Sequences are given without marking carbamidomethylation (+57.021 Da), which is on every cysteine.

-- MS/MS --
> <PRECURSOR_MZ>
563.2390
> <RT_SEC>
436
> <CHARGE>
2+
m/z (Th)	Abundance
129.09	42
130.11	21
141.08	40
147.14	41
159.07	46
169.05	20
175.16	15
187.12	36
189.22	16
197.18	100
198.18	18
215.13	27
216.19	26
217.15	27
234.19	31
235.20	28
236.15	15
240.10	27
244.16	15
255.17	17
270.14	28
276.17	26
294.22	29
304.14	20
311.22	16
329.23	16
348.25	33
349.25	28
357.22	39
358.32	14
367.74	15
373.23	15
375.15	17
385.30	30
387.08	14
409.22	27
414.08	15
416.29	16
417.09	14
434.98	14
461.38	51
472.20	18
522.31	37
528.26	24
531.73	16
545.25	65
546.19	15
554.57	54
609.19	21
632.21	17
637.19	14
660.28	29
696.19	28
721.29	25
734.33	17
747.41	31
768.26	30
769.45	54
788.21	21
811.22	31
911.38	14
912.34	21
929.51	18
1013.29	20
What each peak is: {"147.14": "y1+ +K", "294.22": "y2+ +M(ox)", "409.22": "y3+ +D", "522.31": "y4+ +L", "609.19": "y5+ +S", "811.22": "y7+ +DS", "187.12": "b2+ +GE", "129.09": "y1-H2O+", "276.17": "y2-H2O+", "169.05": "b2-H2O+", "159.07": "a2+", "554.57": "parent-H2O++"}
Best candidate: GEQDSSLDM(ox)K - high
PTMs: oxidation on M9
Precursor error: -1.9 ppm
Backbone bonds with an ion: 7 of 9
Protein match: Centrosomal protein of 85 kDa-like (CEP85L, Q5SZL2)
Protein positions: 139-148
Neutral mass: 1124.463 Da
Residues the ladder does not order: G1-E2, D4-S5

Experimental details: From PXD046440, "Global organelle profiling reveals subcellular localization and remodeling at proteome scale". Organisms in this study: Homo sapiens and Human coronavirus OC43. Conditions of this sample: strain: HEK293; material: cells. Proteins were digested with trypsin. Setup: Orbitrap Fusion Lumos, HCD. Fragment masses are of low resolution, good to about 0.5 m/z.